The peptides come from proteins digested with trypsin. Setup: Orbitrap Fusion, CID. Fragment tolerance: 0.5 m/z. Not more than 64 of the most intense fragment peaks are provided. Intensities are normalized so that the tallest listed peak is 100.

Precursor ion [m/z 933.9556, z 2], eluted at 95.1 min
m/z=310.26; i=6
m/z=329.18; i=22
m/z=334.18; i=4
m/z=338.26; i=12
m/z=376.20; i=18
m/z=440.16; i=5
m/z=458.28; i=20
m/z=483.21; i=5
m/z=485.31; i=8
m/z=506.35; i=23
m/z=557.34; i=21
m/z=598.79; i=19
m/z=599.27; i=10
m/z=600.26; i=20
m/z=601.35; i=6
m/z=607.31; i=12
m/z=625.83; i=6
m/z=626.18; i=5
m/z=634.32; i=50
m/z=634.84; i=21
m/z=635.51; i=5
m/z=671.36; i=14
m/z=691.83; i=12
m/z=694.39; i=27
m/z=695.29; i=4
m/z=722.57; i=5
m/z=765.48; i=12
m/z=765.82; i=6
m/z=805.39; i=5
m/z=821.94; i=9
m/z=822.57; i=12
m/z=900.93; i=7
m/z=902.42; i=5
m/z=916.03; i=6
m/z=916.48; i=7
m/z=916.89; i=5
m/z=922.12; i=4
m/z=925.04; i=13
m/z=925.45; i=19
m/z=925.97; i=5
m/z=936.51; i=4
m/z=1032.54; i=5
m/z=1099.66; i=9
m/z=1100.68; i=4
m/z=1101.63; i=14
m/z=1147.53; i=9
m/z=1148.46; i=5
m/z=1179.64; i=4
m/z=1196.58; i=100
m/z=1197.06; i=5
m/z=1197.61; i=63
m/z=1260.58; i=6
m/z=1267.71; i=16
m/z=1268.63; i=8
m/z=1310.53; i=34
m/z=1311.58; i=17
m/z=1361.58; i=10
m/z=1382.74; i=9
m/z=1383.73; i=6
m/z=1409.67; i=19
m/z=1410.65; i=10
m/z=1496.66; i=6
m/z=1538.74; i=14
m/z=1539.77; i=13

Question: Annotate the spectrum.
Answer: a3 310.26 | y3 329.18 | b3 338.26 | y4-H2O 440.16 | y4 458.28 | b4 485.31 | y5 557.34 | y10++ 598.79 | b5 600.26 | b5 M+1 601.35 | y11++ 634.32 | b6 671.36 | y12++ 691.83 | y6 694.39 | y6 M+1 695.29 | y13++ 765.48 | y7-NH3 805.39 | y14++ 821.94 | y7 822.57 | precursor-H2O++ 925.04 | y8 936.51 | y9 1099.66 | y9 M+1 1100.68 | y10-NH3 1179.64 | y10 1196.58 | y11 1267.71 | y11 M+1 1268.63 | b11 1310.53 | b11 M+1 1311.58 | y12 1382.74 | y12 M+1 1383.73 | b12 1409.67 | b12 M+1 1410.65 | b13 1538.74 | b13 M+1 1539.77

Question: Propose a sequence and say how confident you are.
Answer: [Gln->pyro-Glu]-QLIFDAPYNQHVEGPR
Match confidence: high, 99%

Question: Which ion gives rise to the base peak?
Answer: For m/z 1196.58, the assignment is y10: the last 10 residues (PYNQHVEGPR), charge 1+.

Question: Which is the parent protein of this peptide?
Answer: Glycosyl transferase family 1 domain-containing protein (AB1Y20_005639, A0AB34J6M2), residues 563 to 578.

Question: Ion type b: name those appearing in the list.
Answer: b3, b4, b5, b6, b11, b12 and b13.